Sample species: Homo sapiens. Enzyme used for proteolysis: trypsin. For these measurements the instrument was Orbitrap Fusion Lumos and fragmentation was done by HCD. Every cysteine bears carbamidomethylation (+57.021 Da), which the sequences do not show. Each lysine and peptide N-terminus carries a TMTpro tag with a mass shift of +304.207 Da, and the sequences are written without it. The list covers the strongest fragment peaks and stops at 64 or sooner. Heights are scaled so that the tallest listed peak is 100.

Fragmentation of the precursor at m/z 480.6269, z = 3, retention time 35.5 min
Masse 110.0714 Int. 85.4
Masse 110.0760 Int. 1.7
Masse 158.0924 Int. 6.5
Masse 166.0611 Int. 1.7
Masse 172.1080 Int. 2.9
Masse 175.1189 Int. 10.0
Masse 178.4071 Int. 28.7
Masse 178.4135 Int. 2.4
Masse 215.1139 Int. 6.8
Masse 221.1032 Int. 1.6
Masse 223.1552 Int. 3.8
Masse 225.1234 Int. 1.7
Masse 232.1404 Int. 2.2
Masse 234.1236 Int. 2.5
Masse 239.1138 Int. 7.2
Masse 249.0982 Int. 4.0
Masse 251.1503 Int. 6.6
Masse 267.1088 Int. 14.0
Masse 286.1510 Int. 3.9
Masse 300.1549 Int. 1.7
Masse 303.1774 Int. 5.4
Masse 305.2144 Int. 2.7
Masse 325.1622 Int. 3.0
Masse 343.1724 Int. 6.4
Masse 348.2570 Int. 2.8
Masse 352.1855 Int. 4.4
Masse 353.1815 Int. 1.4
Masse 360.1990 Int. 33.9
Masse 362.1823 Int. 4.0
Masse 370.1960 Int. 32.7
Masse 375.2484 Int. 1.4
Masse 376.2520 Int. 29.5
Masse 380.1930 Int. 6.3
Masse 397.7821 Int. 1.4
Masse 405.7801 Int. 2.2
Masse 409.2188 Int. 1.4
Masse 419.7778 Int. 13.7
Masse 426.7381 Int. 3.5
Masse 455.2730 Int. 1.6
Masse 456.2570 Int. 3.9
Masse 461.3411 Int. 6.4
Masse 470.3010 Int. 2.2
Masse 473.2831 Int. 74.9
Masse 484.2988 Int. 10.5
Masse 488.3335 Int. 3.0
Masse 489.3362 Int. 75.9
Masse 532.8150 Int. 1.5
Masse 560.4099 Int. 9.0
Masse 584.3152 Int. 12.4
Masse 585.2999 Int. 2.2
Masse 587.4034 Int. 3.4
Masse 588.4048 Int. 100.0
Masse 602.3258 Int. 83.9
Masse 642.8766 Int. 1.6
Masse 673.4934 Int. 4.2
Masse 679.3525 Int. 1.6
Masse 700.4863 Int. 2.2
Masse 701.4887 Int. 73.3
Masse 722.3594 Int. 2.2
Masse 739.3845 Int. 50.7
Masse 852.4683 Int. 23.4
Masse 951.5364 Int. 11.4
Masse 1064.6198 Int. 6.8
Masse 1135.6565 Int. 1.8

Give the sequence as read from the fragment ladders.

From precursor m/z 480.6269 and charge 3+, the neutral mass comes to 1438.859 Da.

We read the y series from the C-terminus, starting from water plus a proton (19.018):
y1 175.1189: +156.1011 = R
y2 232.1404: +57.0215 = G
y3 303.1774: +71.0370 = A
y4 360.1990: +57.0216 = G
y5 473.2831: +113.0841 = L/I
y6 602.3258: +129.0427 = E
y7 739.3845: +137.0587 = H
y8 852.4683: +113.0838 = L/I
y9 951.5364: +99.0681 = V
y10 1064.6198: +113.0834 = L/I
Beyond the last y ion, up to the whole peptide (MH+): 375.25 = A with the terminal +304.21

In the b series, reading runs from the N-terminus and begins at a proton (1.007):
b1 376.2520: +375.2447 = A with the terminal +304.21
b2 489.3362: +113.0842 = L/I
b3 588.4048: +99.0686 = V
b4 701.4887: +113.0839 = L/I

Spectrum assigned to ALVLHELGAGR (calc. 1438.858 Da). The masses do not tell L from I, so that choice is not read from the ladders.

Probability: 99%
Peak assignments:
110.0714  Imm-H
158.0924  y1-NH3+
175.1189  y1+
215.1139  y2-NH3+
223.1552  int(LH-CO)
232.1404  y2+
239.1138  int(HE-CO)
249.0982  int(HE-H2O)
251.1503  int(LH)
267.1088  int(HE)
286.1510  y3-NH3+
300.1549  int(ELG)
303.1774  y3+
305.2144  cleaved tag
343.1724  y4-NH3+
348.2570  a1+
360.1990  y4+
362.1823  int(LHE-H2O)
370.1960  y7++
376.2520  b1+
380.1930  int(LHE)
419.7778  b5++
426.7381  y8++
456.2570  y5-NH3+
461.3411  a2+
473.2831  y5+
484.2988  b6++
489.3362  b2+
532.8150  y10++
560.4099  a3+
584.3152  y6-H2O+
585.2999  y6-NH3+
588.4048  b3+
602.3258  y6+
673.4934  a4+
701.4887  b4+
722.3594  y7-NH3+
739.3845  y7+
852.4683  y8+
951.5364  y9+
1064.6198  y10+